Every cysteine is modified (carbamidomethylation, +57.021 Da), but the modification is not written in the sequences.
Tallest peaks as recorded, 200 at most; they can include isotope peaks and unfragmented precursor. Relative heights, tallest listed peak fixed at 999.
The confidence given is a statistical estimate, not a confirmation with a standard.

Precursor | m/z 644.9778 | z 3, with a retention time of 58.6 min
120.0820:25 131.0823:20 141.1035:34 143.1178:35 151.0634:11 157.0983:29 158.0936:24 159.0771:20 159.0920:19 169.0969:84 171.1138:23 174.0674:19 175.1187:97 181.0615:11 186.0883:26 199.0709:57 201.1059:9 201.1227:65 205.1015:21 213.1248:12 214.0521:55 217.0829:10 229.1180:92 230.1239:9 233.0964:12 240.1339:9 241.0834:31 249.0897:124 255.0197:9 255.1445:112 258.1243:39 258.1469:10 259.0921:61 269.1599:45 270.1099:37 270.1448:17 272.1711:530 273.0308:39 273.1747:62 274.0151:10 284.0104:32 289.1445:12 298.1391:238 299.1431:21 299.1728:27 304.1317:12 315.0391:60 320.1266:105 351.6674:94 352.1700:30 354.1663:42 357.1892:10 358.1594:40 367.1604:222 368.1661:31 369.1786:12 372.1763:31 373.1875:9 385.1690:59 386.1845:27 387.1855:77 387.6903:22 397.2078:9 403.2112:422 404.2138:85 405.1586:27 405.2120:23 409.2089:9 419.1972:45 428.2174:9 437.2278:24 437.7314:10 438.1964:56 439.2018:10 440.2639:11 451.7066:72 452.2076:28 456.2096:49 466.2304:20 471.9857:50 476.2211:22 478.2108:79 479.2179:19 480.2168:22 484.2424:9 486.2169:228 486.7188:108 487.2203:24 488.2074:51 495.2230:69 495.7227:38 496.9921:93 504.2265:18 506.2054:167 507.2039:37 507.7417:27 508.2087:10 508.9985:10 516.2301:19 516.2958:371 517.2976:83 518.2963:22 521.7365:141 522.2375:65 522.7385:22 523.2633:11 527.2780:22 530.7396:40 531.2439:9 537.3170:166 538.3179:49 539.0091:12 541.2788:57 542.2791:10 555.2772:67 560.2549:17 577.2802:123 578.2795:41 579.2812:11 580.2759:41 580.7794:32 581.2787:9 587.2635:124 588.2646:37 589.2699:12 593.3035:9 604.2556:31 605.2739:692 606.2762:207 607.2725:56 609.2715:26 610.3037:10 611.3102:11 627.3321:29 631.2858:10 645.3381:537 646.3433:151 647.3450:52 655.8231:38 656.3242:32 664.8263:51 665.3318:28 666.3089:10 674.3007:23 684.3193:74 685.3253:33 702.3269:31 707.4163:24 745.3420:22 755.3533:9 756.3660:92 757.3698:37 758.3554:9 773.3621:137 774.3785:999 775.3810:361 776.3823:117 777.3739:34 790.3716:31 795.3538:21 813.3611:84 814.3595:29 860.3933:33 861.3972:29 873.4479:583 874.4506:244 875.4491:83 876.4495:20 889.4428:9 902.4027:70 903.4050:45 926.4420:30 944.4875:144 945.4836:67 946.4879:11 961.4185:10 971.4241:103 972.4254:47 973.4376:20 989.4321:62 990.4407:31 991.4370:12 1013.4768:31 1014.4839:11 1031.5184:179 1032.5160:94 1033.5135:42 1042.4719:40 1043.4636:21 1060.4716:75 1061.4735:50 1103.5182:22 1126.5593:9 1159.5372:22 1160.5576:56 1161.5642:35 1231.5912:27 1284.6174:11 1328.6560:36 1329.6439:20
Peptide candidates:
1. TM[Oxidation]AWVPAESAVEELMPR [99%]
Modified residues: oxidation on M2; Monoisotopic mass: 1931.9121 Da; Cleavages seen: 14 of 16; Source protein: Gem-associated protein 2 (GEMIN2, O14893); Taxon: Homo sapiens; Precursor neutral mass: 1931.912 Da; Order not fixed by the main ion series: T1-M2
Explained peaks: 131.0823 [SA-CO internal], 141.1035 [PA-CO internal], 143.1178 [AV-CO internal], 158.0936 [y1-NH3], 159.0771 [SA internal], 159.0920 [imm W], 169.0969 [PA internal], 171.1138 [AV internal], 175.1187 [y1], 199.0709 [ES-H2O internal], 201.1227 [VE-CO internal], 217.0829 [ES internal], 229.1180 [VE internal], 230.1239 [VE internal M+1], 241.0834 [EE-H2O internal], 249.0897 [b2], 255.1445 [y2-NH3], 258.1243 [AW internal], 259.0921 [EE internal], 272.1711 [y2], 273.1747 [y2 M+1], 298.1391 [PAE internal], 299.1431 [PAE internal M+1], 320.1266 [b3], 354.1663 [EEL-H2O internal], 357.1892 [AWV internal], 358.1594 [VEE internal], 372.1763 [EEL internal], 385.1690 [PAES internal], 386.1845 [y3-NH3], 387.1855 [ESAV internal], 397.2078 [VPAE internal], 403.2112 [y3], 404.2138 [y3 M+1], 405.1586 [M[Oxidation]AW internal], 428.2174 [y7-H2O^2], 437.2278 [y7^2], 437.7314 [y7^2 M+1], 456.2096 [PAESA internal], 478.2108 [a4], 479.2179 [a4 M+1], 504.2265 [M[Oxidation]AWV internal], 506.2054 [b4], 507.2039 [b4 M+1], 508.2087 [b4 M+2], 516.2958 [y4], 517.2976 [y4 M+1], 518.2963 [y4 M+2], 541.2788 [b5-CH4SO], 542.2791 [b5-CH4SO M+1], 555.2772 [PAESAV internal], 577.2802 [a5], 578.2795 [a5 M+1], 579.2812 [a5 M+2], 587.2635 [b5-H2O], 588.2646 [b5-H2O M+1], 589.2699 [b5-H2O M+2], 605.2739 [b5], 606.2762 [b5 M+1], 627.3321 [y5-H2O], 655.8231 [y12-H2O^2], 656.3242 [y12-H2O^2 M+1], 664.8263 [y12^2], 665.3318 [y12^2 M+1], 684.3193 [b6-H2O], 685.3253 [b6-H2O M+1], 702.3269 [b6], 755.3533 [b7-H2O], 756.3660 [y6-H2O], 757.3698 [y6-H2O M+1], 773.3621 [b7], 774.3785 [y6], 775.3810 [y6 M+1], 776.3823 [y6 M+2], 873.4479 [y7], 874.4506 [y7 M+1], 875.4491 [y7 M+2], 876.4495 [y7 M+3], 902.4027 [b8], 903.4050 [b8 M+1], 944.4875 [y8], 945.4836 [y8 M+1], 946.4879 [y8 M+2], 971.4241 [b9-H2O], 972.4254 [b9-H2O M+1], 989.4321 [b9], 990.4407 [b9 M+1], 991.4370 [b9 M+2], 1031.5184 [y9], 1032.5160 [y9 M+1], 1033.5135 [y9 M+2], 1042.4719 [b10-H2O], 1060.4716 [b10], 1061.4735 [b10 M+1], 1159.5372 [b11], 1160.5576 [y10], 1161.5642 [y10 M+1], 1231.5912 [y11], 1328.6560 [y12]

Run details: Derived from Homo sapiens. The sample was digested using trypsin. The method of fragmentation was HCD.